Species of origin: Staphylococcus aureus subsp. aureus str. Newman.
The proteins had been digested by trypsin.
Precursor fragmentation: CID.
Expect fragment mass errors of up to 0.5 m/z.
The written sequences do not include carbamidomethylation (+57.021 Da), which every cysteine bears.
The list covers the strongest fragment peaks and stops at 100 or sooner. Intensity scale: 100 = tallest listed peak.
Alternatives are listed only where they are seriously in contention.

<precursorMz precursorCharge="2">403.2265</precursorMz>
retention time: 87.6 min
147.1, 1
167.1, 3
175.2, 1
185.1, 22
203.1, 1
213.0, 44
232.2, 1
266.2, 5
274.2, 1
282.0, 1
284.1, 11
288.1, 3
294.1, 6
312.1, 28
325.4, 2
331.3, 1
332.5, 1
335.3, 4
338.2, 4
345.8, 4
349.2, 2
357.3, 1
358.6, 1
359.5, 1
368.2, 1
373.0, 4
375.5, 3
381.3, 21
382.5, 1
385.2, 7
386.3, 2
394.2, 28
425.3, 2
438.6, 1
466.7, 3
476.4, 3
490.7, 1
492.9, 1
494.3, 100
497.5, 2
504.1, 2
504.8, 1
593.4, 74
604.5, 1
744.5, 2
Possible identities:
  [+26.0157]-DAVLSFK	high
Modifications: an acetaldehyde adduct on the N-terminus
Calculated monoisotopic mass: 804.4382 Da
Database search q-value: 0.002
Protein match: 5-methyltetrahydropteroyltriglutamate--homocysteine methyltransferase (metE, A6QE38)
Neutral mass: 804.438 Da
Order taken from the database: D1-A2, S5-K7
Identified fragments: 185.1 is a2, 213.0 is b2, 284.1 is a3, 312.1 is b3, 381.3 is y3, 382.5 is y3 iso1, 394.2 is p-H2O 2+, 476.4 is y4-H2O, 494.3 is y4, 593.4 is y5